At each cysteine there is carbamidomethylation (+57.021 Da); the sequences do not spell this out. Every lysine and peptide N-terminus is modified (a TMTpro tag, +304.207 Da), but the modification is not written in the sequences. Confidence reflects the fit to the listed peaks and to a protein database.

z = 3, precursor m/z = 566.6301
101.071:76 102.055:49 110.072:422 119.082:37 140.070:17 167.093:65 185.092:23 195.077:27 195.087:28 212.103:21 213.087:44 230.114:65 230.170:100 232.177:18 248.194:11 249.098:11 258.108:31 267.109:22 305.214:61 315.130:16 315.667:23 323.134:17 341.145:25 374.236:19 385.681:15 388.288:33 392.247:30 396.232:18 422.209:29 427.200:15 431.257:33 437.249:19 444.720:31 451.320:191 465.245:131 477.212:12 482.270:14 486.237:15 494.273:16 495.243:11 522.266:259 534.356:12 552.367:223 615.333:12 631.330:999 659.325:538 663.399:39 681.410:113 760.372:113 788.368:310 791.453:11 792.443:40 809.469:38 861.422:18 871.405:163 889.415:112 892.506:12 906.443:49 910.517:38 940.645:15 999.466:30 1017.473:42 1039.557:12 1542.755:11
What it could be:
1) CGHETQETK - 99%
Formula: C58[13C]14H118N16[15N]4O24S
Backbone bonds with an ion: 8 of 8
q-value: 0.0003
Protein match: Zinc finger protein 330 (ZNF330, Q9Y3S2)
Residues: 216-224
Taxon: Homo sapiens
Measured neutral mass: 1696.868 Da
Residues the ladder does not order: none
Identified fragments:
101.071 76 imm. Q
102.055 49 imm. E
110.072 422 imm. H
119.082 37 unassigned
140.070 17 unassigned
167.093 65 GH-CO internal
185.092 23 unassigned
195.077 27 unassigned
195.087 28 GH internal
212.103 21 TQ-H2O internal
213.087 44 unassigned
230.114 65 TQ internal
230.170 100 unassigned
232.177 18 unassigned
248.194 11 unassigned
249.098 11 HE-H2O internal
258.108 31 QE internal
267.109 22 HE internal
305.214 61 intact tag
315.130 16 unassigned
315.667 23 unassigned
323.134 17 unassigned
341.145 25 unassigned
374.236 19 unassigned
385.681 15 b4-H2O^2+
388.288 33 unassigned
392.247 30 unassigned
396.232 18 y4-H2O^2+
422.209 29 unassigned
427.200 15 unassigned
431.257 33 unassigned
437.249 19 a1
444.720 31 unassigned
451.320 191 y1
465.245 131 b1
477.212 12 unassigned
482.270 14 unassigned
486.237 15 unassigned
494.273 16 a2
495.243 11 unassigned
522.266 259 b2
534.356 12 y2-H2O
552.367 223 y2
615.333 12 unassigned
631.330 999 a3
659.325 538 b3
663.399 39 y3-H2O
681.410 113 y3
760.372 113 a4
788.368 310 b4
791.453 11 y4-H2O
792.443 40 y4-NH3
809.469 38 y4
861.422 18 a5
871.405 163 b5-H2O
889.415 112 b5
892.506 12 y5-H2O
906.443 49 unassigned
910.517 38 y5
940.645 15 unassigned
999.466 30 b6-H2O
1017.473 42 b6
1039.557 12 y6
1542.755 11 unassigned

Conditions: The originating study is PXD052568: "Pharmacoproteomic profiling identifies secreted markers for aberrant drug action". Sample organism: Homo sapiens. Sample conditions: strain: HepaRG. The peptides result from digestion with trypsin.